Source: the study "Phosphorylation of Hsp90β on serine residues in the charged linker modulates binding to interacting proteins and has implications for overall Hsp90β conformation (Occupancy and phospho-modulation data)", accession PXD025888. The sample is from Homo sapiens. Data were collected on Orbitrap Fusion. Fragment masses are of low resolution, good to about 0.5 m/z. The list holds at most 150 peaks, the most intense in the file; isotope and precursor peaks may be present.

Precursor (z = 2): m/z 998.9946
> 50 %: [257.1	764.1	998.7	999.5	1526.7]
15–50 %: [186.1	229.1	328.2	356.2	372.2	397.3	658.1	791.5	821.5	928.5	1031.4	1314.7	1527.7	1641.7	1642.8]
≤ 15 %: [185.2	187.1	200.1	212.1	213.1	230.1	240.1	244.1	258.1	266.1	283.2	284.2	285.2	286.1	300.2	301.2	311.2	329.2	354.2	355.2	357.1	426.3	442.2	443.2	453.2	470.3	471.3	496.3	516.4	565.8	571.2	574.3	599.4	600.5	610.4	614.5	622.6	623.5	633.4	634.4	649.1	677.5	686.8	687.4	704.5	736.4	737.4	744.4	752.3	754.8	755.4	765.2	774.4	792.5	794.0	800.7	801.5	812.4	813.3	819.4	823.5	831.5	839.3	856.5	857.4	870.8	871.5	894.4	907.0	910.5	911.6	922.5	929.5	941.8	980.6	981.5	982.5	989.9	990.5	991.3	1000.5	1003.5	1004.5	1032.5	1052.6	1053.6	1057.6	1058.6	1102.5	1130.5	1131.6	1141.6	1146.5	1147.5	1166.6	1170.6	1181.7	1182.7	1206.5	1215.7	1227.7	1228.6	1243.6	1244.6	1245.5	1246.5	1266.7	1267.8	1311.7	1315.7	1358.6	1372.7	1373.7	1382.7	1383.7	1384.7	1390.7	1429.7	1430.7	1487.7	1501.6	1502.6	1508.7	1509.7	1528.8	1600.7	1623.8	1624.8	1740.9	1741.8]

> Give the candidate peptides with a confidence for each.
GGAAVDPDSGLEHSAHVLEK(+8)
Estimated probability: 99%
Close rivals: none close

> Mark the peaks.
186.1 [b3], 229.1 [a4], 257.1 [b4], 266.1 [y2-H2O], 284.2 [y2], 328.2 [a5], 356.2 [b5], 397.3 [y3], 443.2 [a6], 453.2 [b6-H2O], 471.3 [b6], 496.3 [y4], 633.4 [y5], 634.4 [y5 M+1], 658.1 [y12²⁺], 687.4 [y6-NH3], 704.5 [y6], 752.3 [b9-H2O], 764.1 [y14²⁺], 774.4 [y7-NH3], 791.5 [y7], 792.5 [y7 M+1], 821.5 [y15²⁺], 857.4 [b18²⁺], 910.5 [y8-H2O], 922.5 [b11-H2O], 928.5 [y8], 929.5 [y8 M+1], 989.9 [parent-H2O²⁺], 1057.6 [y9], 1058.6 [y9 M+1], 1170.6 [y10], 1206.5 [b13], 1227.7 [y11], 1228.6 [y11 M+1], 1314.7 [y12], 1315.7 [y12 M+1], 1429.7 [y13], 1430.7 [y13 M+1], 1501.6 [b16], 1502.6 [b16 M+1], 1508.7 [y14-H2O], 1526.7 [y14], 1527.7 [y14 M+1], 1600.7 [b17], 1623.8 [y15-H2O], 1641.7 [y15], 1642.8 [y15 M+1], 1740.9 [y16], 1741.8 [y16 M+1]

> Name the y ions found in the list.
y2, y3, y4, y5, y6, y7, y8, y9, y10, y11, y12, y13, y14, y15 and y16.

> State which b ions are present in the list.
b3, b4, b5, b6, b13, b16, b17 and b18.

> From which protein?
Poly [ADP-ribose] polymerase 1 (PARP1, P09874), residues 529 to 548.

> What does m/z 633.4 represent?
m/z 633.4 corresponds to y5, i.e. the last 5 residues (HVLEK), charge 1+.